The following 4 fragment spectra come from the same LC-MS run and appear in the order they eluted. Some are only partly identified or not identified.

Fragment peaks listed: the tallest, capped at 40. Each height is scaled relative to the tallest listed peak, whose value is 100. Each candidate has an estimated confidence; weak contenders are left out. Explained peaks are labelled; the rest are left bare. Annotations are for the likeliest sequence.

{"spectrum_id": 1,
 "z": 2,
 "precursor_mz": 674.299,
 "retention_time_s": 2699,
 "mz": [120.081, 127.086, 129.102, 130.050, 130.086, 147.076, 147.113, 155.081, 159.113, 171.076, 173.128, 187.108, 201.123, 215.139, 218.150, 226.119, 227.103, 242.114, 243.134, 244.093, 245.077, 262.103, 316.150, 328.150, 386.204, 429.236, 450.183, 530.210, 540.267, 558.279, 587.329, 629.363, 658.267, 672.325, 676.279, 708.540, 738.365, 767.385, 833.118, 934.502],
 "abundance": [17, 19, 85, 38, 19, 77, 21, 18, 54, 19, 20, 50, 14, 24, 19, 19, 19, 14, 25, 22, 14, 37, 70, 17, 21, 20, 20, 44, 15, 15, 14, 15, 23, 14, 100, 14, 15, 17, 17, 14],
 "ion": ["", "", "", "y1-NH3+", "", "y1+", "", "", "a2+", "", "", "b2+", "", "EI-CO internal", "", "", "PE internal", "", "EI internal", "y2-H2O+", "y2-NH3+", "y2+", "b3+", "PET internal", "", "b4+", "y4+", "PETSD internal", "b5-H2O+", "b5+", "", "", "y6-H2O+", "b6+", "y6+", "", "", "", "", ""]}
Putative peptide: SVEIENPETSDQ
Chance of being right: 99%
Runners-up: none in contention
Share of listed intensity explained: 63% | Species: Homo sapiens | Residues the ladder does not order: S1-V2, P7-E8, T9-S10

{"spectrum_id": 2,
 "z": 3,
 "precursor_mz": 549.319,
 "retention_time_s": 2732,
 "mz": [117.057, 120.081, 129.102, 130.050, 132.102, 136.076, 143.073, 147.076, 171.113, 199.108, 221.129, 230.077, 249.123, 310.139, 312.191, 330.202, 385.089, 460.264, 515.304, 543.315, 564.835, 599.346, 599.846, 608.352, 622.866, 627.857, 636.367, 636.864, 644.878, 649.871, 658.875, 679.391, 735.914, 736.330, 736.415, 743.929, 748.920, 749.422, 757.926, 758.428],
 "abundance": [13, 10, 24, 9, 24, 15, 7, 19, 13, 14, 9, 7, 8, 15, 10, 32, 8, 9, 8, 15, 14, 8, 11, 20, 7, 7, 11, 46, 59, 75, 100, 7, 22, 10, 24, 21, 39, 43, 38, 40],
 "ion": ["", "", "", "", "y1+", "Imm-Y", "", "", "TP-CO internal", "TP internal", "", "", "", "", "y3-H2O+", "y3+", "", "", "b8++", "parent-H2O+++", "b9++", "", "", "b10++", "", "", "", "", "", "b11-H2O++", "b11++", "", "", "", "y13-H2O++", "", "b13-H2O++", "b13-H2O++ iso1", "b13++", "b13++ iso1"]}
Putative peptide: RYTRKVPQVSTPTL
Chance of being right: 90%
Runners-up: none in contention
Share of listed intensity explained: 60% | Species: Bos taurus | Residues the ladder does not order: R1-Q8, P12-T13

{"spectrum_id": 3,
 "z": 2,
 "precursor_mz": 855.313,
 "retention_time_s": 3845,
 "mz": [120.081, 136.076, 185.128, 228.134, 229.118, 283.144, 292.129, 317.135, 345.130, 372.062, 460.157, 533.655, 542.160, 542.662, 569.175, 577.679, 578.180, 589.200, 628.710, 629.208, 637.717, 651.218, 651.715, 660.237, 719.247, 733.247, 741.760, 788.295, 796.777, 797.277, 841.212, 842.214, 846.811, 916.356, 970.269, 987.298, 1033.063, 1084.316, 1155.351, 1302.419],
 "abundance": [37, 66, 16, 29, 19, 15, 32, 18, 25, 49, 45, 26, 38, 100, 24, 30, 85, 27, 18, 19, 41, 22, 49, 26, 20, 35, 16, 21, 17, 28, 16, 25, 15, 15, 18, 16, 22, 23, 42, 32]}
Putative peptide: no peptide assigned

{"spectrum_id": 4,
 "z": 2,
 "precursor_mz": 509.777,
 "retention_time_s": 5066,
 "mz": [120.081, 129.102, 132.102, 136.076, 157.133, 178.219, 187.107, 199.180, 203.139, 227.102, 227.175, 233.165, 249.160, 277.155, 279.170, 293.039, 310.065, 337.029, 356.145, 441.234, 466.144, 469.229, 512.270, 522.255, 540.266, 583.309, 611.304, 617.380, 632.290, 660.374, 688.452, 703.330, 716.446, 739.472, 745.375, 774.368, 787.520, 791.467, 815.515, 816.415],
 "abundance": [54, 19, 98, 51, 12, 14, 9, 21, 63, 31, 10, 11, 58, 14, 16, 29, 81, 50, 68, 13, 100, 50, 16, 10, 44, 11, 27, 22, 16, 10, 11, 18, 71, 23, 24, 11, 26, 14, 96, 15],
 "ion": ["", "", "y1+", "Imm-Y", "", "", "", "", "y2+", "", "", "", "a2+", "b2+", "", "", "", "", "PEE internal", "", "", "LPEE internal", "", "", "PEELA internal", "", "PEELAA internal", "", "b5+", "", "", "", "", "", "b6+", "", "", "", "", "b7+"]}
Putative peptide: YLPEELAAL
Chance of being right: 90%
Runners-up: none in contention
Share of listed intensity explained: 40% | Species: Homo sapiens | Residues the ladder does not order: Y1-L2, P3-E5

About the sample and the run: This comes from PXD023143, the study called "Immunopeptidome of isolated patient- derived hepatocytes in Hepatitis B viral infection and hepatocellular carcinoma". The sample comes from Homo sapiens. The peptides under study were measured in the absence of a protease digestion step. Which instrument and fragmentation? Orbitrap Fusion Lumos and HCD.